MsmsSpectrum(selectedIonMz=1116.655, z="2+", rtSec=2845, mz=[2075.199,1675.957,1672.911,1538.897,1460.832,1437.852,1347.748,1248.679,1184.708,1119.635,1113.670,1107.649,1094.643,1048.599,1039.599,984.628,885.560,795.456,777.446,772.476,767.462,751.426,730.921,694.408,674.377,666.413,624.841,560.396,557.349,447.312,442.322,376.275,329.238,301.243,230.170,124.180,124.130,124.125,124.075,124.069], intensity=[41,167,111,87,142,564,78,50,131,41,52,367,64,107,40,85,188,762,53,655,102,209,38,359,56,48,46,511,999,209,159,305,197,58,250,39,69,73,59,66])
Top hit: [+229.1629]-VLDHTPGVAEVLPDIAK[+229.1629] - very strong, 99%
PTMs: a TMT 6/10/11-plex tag on the N-terminus and a TMT 6/10/11-plex tag on K17; Formula: C96[13C]8H172N22[15N]2O29; Calculated monoisotopic mass: 2231.2931 Da; Backbone bonds with an ion: 13 of 16; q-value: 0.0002; Residues whose order the peaks leave open: P6-V8, P13-D14
Assigned peaks: 230.170 [intact tag], 301.243 [a1], 329.238 [b1], 376.275 [y1], 442.322 [b2], 447.312 [y2], 557.349 [b3], 560.396 [y3], 624.841 [b10(2+)], 666.413 [a4], 674.377 [b11(2+)], 694.408 [b4], 730.921 [b12(2+)], 767.462 [a5], 772.476 [y5], 777.446 [b5-18], 795.456 [b5], 885.560 [y6], 984.628 [y7], 1048.599 [b8], 1107.649 [precursor-18(2+)], 1113.670 [y8], 1119.635 [b9], 1184.708 [y9], 1248.679 [b10], 1347.748 [b11], 1437.852 [y12], 1460.832 [b12], 1538.897 [y13], 1672.911 [b14], 1675.957 [y14]

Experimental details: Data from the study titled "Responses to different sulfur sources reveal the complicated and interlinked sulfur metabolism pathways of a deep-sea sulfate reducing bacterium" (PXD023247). The sample is from Oceanidesulfovibrio marinus. Sample conditions: run type: fraction series; strain: CS1; material: cells. Digestion was done with trypsin. Instrument: Q Exactive Plus (fragmentation by HCD).